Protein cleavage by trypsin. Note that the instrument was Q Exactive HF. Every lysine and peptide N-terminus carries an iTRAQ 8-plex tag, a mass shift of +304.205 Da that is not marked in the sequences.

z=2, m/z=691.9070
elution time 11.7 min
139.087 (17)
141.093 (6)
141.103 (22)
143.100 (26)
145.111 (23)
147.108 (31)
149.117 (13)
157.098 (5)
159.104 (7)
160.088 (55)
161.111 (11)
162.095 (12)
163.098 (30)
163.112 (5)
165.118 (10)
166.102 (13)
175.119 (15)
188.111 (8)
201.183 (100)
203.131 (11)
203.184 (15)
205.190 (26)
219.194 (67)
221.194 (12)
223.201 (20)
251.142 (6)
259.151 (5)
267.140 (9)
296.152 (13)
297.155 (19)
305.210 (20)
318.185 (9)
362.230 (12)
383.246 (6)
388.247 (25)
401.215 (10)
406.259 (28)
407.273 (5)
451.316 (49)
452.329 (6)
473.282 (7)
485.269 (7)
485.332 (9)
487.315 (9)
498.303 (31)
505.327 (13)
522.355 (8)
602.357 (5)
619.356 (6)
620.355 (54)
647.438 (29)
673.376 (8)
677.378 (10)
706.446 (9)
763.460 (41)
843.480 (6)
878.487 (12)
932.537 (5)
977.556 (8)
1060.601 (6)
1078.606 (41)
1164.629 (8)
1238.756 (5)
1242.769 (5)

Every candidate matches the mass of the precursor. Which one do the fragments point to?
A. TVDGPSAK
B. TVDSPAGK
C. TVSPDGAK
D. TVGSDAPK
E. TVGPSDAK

A
Count of matched b and y ions: 10 for A, 7 for B, 6 for C, 5 for D and 6 for E.

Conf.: 99%
Assigned peaks:
451.32  y1
522.36  y2
706.45  y4
763.46  y5
878.49  y6
977.56  y7
406.26  b1
505.33  b2
620.36  b3
677.38  b4
487.32  b2-H2O
305.21  intact tag